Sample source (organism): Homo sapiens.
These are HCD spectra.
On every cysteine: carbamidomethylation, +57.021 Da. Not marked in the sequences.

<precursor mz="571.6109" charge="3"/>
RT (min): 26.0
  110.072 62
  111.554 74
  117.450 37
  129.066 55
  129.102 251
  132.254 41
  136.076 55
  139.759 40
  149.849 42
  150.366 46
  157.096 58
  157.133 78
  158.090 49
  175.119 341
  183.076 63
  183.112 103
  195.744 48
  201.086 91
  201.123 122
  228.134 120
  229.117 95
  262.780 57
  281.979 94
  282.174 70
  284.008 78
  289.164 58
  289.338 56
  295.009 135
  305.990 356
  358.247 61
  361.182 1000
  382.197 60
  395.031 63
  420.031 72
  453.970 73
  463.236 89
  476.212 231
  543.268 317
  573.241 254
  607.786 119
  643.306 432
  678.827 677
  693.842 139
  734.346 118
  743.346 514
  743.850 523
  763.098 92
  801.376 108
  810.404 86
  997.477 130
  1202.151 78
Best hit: AGVEAAEQRPVEDGER
Reliability: 0.99
Modifications: none | Chemical formula: C69H113N23O28 | Mass error: -1.0 ppm
Explained peaks:
  110.072 62 "none"
  111.554 74 "none"
  117.450 37 "none"
  129.066 55 "b2"
  129.102 251 "internal-GV-CO"
  132.254 41 "none"
  136.076 55 "none"
  139.759 40 "none"
  149.849 42 "none"
  150.366 46 "none"
  157.096 58 "internal-GV"
  157.133 78 "none"
  158.090 49 "y1-NH3"
  175.119 341 "y1"
  183.076 63 "internal-EA-H2O"
  183.112 103 "none"
  195.744 48 "none"
  201.086 91 "internal-EA"
  201.123 122 "internal-VE-CO"
  228.134 120 "b3"
  229.117 95 "internal-VE"
  262.780 57 "none"
  281.979 94 "none"
  282.174 70 "none"
  284.008 78 "none"
  289.164 58 "none"
  289.338 56 "none"
  295.009 135 "none"
  305.990 356 "none"
  358.247 61 "none"
  361.182 1000 "y3"
  382.197 60 "none"
  395.031 63 "none"
  420.031 72 "none"
  453.970 73 "none"
  463.236 89 "none"
  476.212 231 "y4"
  543.268 317 "y9++"
  573.241 254 "none"
  607.786 119 "y10++"
  643.306 432 "y11++"
  678.827 677 "y12++"
  693.842 139 "none"
  734.346 118 "y13-H2O++"
  743.346 514 "y13++"
  743.850 523 "y13++ iso1"
  763.098 92 "none"
  801.376 108 "y7"
  810.404 86 "none"
  997.477 130 "none"
  1202.151 78 "none"